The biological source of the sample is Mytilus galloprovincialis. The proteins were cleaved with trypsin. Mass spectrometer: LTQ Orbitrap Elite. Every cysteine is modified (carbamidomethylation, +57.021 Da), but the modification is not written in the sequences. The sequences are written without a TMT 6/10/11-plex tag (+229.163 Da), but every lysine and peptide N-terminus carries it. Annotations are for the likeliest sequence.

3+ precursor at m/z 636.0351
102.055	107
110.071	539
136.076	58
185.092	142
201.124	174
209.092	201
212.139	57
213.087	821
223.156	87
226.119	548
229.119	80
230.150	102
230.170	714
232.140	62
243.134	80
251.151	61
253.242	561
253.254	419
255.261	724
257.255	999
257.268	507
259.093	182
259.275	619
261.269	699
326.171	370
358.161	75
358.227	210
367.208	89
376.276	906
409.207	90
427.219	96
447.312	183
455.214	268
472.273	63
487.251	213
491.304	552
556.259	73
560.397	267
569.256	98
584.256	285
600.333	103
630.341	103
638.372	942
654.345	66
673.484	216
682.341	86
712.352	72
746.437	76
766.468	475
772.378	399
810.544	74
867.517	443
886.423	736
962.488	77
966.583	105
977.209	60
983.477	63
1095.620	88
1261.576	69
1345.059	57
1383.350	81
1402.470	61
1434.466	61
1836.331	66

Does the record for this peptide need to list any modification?
No reportable modification.

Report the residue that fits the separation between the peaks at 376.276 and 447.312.
It works out to 71.036, which fits alanine (A) (residue mass 71.037).

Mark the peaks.
- imm(H), 110.07
- cleaved tag, 230.17
- y1, 376.28
- y2, 447.31
- b2, 472.27
- y3, 560.40
- b3, 600.33
- y4, 673.48
- b5, 772.38
- y5, 810.54
- b6, 886.42
- b7, 983.48

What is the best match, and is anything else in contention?
NQQGDNPLHLLAK [firm]

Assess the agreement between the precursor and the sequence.
The calculated m/z equals 636.0352; accordingly, the error equals -0.2 ppm.

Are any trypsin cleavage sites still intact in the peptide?
No.

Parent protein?
Poly [ADP-ribose] polymerase (MGAL_10B032600, A0A8B6CYA7), residues 462 to 474.

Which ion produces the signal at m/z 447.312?
The ion observed at m/z 447.312 is y2. It represents the last 2 residues (AK), charge 1+.